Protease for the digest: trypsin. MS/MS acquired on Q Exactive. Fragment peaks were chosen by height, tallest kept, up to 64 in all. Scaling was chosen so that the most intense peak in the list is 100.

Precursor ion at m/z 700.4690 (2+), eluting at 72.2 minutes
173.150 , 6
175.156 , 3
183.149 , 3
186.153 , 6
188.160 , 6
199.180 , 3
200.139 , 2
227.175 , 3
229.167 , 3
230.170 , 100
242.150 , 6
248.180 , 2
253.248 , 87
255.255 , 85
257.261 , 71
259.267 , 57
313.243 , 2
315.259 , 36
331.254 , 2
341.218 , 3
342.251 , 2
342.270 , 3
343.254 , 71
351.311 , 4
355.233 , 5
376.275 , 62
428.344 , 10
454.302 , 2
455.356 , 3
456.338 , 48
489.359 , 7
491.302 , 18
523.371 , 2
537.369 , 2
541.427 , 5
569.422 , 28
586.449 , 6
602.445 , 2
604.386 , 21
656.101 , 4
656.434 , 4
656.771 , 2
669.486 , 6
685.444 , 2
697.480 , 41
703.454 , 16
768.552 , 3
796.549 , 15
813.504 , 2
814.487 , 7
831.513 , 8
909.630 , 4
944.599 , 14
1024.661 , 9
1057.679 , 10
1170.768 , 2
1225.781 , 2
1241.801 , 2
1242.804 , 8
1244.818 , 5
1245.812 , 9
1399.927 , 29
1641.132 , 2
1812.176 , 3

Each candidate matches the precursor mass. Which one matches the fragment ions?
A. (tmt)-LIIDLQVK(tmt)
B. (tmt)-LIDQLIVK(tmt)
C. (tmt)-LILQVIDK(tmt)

C, that is, (tmt)-LILQVIDK(tmt). Series b and y, matched ions: 8 for A, 6 for B and 14 for C.

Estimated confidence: 0.99
Fragment annotation: 376.28 is y1, 491.30 is y2, 604.39 is y3, 703.45 is y4, 831.51 is y5, 944.60 is y6, 1057.68 is y7, 343.25 is b1, 456.34 is b2, 569.42 is b3, 697.48 is b4, 796.55 is b5, 909.63 is b6, 1024.66 is b7, 685.44 is y4-H2O, 813.50 is y5-H2O, 814.49 is y5-NH3, 315.26 is a1, 428.34 is a2, 541.43 is a3, 669.49 is a4, 768.55 is a5, 1399.93 is precursor, 199.18 is int IL-CO, 227.18 is int IL, 242.15 is int LQ, 341.22 is int LQV, 355.23 is int ILQ, 454.30 is int ILQV, 230.17 is intact tag